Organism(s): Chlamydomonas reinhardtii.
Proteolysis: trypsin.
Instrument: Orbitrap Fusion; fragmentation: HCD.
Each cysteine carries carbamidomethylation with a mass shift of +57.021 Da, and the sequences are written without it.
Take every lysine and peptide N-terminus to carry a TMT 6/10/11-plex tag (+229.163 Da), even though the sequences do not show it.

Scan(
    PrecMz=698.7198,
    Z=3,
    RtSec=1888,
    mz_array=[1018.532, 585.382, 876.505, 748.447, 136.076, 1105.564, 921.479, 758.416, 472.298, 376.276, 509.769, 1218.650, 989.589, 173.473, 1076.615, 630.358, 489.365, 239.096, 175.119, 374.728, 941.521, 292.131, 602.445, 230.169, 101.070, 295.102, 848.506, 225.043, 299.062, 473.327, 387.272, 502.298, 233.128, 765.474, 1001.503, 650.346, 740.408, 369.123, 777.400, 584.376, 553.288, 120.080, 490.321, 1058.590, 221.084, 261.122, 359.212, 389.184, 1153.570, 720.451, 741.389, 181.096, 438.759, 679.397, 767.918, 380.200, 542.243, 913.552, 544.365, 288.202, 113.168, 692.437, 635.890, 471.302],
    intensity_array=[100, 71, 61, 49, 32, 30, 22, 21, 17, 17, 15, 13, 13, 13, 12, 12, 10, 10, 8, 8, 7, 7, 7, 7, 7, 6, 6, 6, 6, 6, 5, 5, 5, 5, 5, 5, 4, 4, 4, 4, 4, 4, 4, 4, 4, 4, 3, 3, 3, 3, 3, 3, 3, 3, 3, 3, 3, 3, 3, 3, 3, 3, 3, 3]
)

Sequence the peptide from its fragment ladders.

The precursor appears at m/z 698.7198 with charge 3+; its neutral mass is 2093.138 Da.

From a start of water plus a proton (19.018), the y ions read from the C-terminal end:
y1 175.119: +156.101 = R
y2 288.202: +113.083 = L/I
y3 387.272: +99.070 = V
y4 502.298: +115.026 = D
y5 630.358: +128.060 = Q
y6 758.416: +128.058 = Q
y7 921.479: +163.063 = Y
y8 1018.532: +97.053 = P
y9 1105.564: +87.032 = S
y10 1218.650: +113.086 = L/I
What is left from the last y ion to MH+: 875.49 = residues not identified by this step

Series: b; read from: N-terminus; start: a proton (1.007):
b1 359.212: +358.205 = E with the terminal +229.16
b2 472.298: +113.086 = L/I
b3 585.382: +113.084 = L/I
b4 748.447: +163.065 = Y
b5 876.505: +128.058 = Q
b6 989.589: +113.084 = L/I
b7 1076.615: +87.026 = S

The peptide EILYQLSPYQQDVIR is the match, with a theoretical mass of 2093.136 Da. Caveat: nothing in these steps tells L from I.

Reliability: confident, 99%
Marked peaks: 175.119 is y1; 288.202 is y2; 387.272 is y3; 502.298 is y4; 630.358 is y5; 758.416 is y6; 921.479 is y7; 1018.532 is y8; 509.769 is y8^2; 1105.564 is y9; 553.288 is y9^2; 1218.650 is y10; 359.212 is b1; 472.298 is b2; 585.382 is b3; 748.447 is b4; 876.505 is b5; 989.589 is b6; 1076.615 is b7; 740.408 is y6-18; 741.389 is y6-17; 1001.503 is y8-17; 720.451 is a4; 848.506 is a5; 233.128 is internal PY-28; 261.122 is internal PY; 292.131 is internal YQ; 389.184 is internal PYQ; 101.070 is imm Q; 136.076 is imm Y; 230.169 is whole tag